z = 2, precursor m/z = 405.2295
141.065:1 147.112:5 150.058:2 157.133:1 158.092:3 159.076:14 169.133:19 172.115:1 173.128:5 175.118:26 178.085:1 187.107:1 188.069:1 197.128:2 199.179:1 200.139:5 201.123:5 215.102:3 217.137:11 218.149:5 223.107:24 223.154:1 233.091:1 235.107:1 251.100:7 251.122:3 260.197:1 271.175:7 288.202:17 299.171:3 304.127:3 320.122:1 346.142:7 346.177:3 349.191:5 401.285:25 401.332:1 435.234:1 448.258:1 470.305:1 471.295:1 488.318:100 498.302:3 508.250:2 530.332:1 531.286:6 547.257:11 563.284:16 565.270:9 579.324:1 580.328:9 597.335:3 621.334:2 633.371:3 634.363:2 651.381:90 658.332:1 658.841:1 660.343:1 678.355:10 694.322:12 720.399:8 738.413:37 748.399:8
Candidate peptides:
- ASYSLIR: 0.99
Molecular formula: C36H60N10O11 | Matched intensity: 67% | Backbone bonds with an ion: 6 of 6 | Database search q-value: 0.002 | Organism: Homo sapiens | Measured neutral mass: 808.444 Da | Residues whose order the peaks leave open: none
Marked peaks:
488.318  y4
651.381  y5
738.413  y6
175.118  y1
401.285  y3
223.107  internal SY-28
288.202  y2
159.076  b2
720.399  y6-18
271.175  y2-17
251.100  internal SY
201.123  internal SL
173.128  internal SL-28
304.127  b3-18
633.371  y5-18
158.092  y1-17
141.065  b2-18
470.305  y4-18
471.295  y4-17
233.091  internal SY-18

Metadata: Species: Homo sapiens. HCT116 cells, doxorubicin 1 µM and biotin 50 µM for 24 h, RIPA lysis, streptavidin bead enrichment of biotinylated proteins, on-bead trypsin digestion, label-free LC-MS/MS on Q Exactive (HCD). Recorded for this sample: strain: HCT116; material: cells; treatment: doxorubicin and biotin; dose: doxorubicin 1 µM; biotin 50 µM; time: 24 h; medium: McCoy's 5A with dialyzed FBS; extract: streptavidin enrichment of biotinylated proteins. The proteins were cleaved with trypsin. The instrument was Q Exactive. Fragment peaks have been charge-reduced to 1+ wherever their charge could be determined.